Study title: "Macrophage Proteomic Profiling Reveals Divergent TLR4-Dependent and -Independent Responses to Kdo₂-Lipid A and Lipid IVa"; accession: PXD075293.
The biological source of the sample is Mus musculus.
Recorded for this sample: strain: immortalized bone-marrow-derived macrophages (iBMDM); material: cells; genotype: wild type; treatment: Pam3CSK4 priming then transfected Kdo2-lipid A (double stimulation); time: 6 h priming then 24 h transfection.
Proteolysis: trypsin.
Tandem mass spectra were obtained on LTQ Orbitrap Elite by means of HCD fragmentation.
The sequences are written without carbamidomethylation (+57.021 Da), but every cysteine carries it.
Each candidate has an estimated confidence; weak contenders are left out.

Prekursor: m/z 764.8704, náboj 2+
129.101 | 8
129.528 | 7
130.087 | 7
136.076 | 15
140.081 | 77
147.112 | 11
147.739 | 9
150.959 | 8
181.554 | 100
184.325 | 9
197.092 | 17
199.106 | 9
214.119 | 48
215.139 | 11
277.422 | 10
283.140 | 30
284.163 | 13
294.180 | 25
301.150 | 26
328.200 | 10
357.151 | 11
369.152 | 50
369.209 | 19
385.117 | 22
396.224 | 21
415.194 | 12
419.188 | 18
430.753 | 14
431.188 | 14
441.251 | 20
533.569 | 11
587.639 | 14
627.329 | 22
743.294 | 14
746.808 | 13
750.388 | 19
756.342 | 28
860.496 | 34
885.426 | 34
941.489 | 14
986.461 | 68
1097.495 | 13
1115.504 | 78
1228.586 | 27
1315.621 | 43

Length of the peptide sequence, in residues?
12 residues long.

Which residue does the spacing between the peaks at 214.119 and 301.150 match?
For a gap of 87.031, the match is serine (S), with residue mass 87.032.

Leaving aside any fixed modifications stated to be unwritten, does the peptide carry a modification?
No.

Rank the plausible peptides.
* VNSLETEEWFFK [99%]

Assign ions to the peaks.
* 129.10 = y1-H2O
* 130.09 = y1-NH3
* 147.11 = y1
* 197.09 = b2-NH3
* 214.12 = b2
* 283.14 = b3-H2O
* 294.18 = y2
* 301.15 = b3
* 396.22 = b4-H2O
* 441.25 = y3
* 627.33 = y4
* 885.43 = y6
* 986.46 = y7
* 1097.50 = y8-H2O
* 1115.50 = y8
* 1228.59 = y9
* 1315.62 = y10

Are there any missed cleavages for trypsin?
No, none.